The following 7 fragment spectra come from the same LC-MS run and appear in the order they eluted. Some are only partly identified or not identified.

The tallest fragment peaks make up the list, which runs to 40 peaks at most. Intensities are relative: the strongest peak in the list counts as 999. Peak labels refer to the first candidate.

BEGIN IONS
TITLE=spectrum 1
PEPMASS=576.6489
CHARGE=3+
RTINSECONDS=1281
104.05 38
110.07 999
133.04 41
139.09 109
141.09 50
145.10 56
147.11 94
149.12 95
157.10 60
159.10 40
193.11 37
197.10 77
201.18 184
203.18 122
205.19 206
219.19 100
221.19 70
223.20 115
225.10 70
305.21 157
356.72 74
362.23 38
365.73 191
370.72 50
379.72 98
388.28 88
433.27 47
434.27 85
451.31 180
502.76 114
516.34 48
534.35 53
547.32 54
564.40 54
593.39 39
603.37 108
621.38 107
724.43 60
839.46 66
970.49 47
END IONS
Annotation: 110.07 = imm. H, 451.31 = y1, 502.76 = b6^2+, 603.37 = b3-H2O, 621.38 = b3, 379.72 = b4^2+, 197.10 = internal SH-CO, 225.10 = internal SH, 839.46 = y4, 724.43 = y3, 564.40 = y2, 534.35 = b2, 370.72 = b4-H2O^2+, 516.34 = b2-H2O, 970.49 = y5, 133.04 = imm. C(cam), 593.39 = a3, 104.05 = imm. M
Peptide candidates:
1. (itraq8)-KTSHMDC(cam)IK(itraq8) - 0.55
2. K(itraq8)TSHMDC(cam)IK(itraq8) - 0.45
The doubt is over which residue is modified.

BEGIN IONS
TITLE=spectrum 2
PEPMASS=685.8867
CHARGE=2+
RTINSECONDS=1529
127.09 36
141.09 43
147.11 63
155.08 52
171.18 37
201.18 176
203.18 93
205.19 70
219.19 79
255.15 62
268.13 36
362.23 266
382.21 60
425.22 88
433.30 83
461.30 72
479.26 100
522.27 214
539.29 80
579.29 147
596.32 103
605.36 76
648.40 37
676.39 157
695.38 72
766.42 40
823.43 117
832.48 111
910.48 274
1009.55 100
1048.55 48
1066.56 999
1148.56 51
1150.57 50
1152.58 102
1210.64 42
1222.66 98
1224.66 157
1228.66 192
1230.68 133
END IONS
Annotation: 910.48 = y10, 362.23 = b1, 522.27 = y5-NH3, 676.39 = b5, 579.29 = y6-NH3, 823.43 = y9, 832.48 = b7, 596.32 = y6, 1009.55 = y11, 425.22 = y4-NH3, 433.30 = a2, 539.29 = y5, 605.36 = b4, 695.38 = y7, 461.30 = b2, 255.15 = y2-NH3, 155.08 = internal GP, 766.42 = y8, 648.40 = a5, 127.09 = internal GP-CO, 268.13 = internal GPP(ox)
Peptide candidates:
1. (itraq8)-GVSGAVGPP(ox)GPR - 0.70
2. another sequence or form - 0.30

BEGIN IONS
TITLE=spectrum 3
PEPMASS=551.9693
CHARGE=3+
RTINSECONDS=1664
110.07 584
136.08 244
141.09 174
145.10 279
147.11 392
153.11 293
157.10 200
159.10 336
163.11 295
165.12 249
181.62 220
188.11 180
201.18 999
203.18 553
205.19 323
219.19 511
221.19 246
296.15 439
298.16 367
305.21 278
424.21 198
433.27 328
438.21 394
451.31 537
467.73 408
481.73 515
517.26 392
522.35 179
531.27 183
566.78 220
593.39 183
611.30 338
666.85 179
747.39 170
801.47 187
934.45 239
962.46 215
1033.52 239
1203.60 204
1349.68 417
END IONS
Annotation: 451.31 = y1, 433.27 = b1, 305.21 = tag ion, 136.08 = imm. Y, 934.45 = a5, 962.46 = b5, 1203.60 = b8, 593.39 = y3, 522.35 = y2
Peptide candidates:
1. (itraq8)-QQYESVAAK(itraq8) and a sodium ion in place of a proton (+21.982 Da), position not fixed by the fragments - 0.40
2. another sequence or form - 0.60

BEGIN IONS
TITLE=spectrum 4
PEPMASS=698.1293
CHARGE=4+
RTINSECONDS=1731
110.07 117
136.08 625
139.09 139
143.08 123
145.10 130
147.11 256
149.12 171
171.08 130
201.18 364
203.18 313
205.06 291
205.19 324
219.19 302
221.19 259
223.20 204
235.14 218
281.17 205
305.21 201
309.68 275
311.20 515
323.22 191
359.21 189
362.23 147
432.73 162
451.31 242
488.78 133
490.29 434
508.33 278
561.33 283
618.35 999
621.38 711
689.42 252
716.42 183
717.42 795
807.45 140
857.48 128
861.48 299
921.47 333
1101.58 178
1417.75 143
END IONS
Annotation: 618.35 = b4, 717.42 = b5, 621.38 = y3, 311.20 = y3^2+, 490.29 = b2, 921.47 = b7, 861.48 = y12^2+, 205.06 = internal M(ox)G, 561.33 = b3, 508.33 = y2, 689.42 = a5, 451.31 = y1, 305.21 = tag ion, 716.42 = internal P(ox)GP(ox)K(itraq8), 362.23 = b1, 807.45 = y5, 171.08 = internal P(ox)G, 857.48 = b7-CH4SO, 143.08 = internal AA
Peptide candidates:
1. (itraq8)-GQAGVM(ox)GFP(ox)GP(ox)K(itraq8)GAAGEP(ox)GK(itraq8) - 0.70
2. another sequence or form - 0.30

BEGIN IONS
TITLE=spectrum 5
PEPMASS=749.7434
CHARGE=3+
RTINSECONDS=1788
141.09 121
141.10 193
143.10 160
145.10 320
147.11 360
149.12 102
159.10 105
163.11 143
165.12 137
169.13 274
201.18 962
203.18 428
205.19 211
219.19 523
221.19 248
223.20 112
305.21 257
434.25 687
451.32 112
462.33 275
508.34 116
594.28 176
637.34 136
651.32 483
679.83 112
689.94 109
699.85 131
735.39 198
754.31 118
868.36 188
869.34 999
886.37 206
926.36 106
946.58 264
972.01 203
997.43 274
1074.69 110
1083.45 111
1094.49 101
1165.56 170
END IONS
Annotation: -
Peptide candidates: unknown

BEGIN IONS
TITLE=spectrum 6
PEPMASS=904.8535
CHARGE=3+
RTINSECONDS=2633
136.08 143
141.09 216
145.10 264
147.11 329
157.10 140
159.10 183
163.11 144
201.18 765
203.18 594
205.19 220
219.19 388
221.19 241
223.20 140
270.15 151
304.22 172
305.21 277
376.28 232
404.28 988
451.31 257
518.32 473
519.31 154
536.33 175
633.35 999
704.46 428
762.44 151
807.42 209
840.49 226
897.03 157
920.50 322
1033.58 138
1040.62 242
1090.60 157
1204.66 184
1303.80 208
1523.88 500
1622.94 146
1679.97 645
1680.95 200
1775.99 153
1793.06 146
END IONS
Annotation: 633.35 = b3, 404.28 = b1, 1679.97 = y13, 1523.88 = y11, 518.32 = b2, 704.46 = y4, 920.50 = b6, 451.31 = y1, 1040.62 = y17^2+, 376.28 = a1, 840.49 = y13^2+, 807.42 = b5, 1303.80 = y9, 897.03 = y14^2+, 1090.60 = b8, 762.44 = y11^2+, 1793.06 = y14, 1622.94 = y12, 136.08 = imm. Y, 157.10 = internal GV, 1033.58 = b7
Peptide candidates:
1. (itraq8)-VNN(deam)SSLIGVGYTQTLRPGVK(itraq8) - 0.70
2. (itraq8)-VN(deam)NSSLIGVGYTQTLRPGVK(itraq8) - 0.30
The doubt is over which residue is modified.

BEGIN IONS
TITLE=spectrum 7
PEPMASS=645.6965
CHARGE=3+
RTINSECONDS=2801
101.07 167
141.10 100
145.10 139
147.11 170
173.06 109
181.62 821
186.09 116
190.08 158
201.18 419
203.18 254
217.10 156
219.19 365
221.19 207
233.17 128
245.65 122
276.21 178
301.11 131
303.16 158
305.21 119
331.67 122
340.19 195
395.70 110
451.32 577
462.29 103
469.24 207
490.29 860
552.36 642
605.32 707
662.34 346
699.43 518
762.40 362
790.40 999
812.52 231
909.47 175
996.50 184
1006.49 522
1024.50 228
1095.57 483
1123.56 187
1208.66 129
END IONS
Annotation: -
Peptide candidates: unassigned

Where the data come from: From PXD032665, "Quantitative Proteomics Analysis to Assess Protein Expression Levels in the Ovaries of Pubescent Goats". Sample from Capra hircus. The sample: strain: Anhui white goat; material: ovary; itraq mix: prepubertal and pubertal ovaries. The proteins were cleaved with trypsin. MS/MS acquired on Q Exactive HF.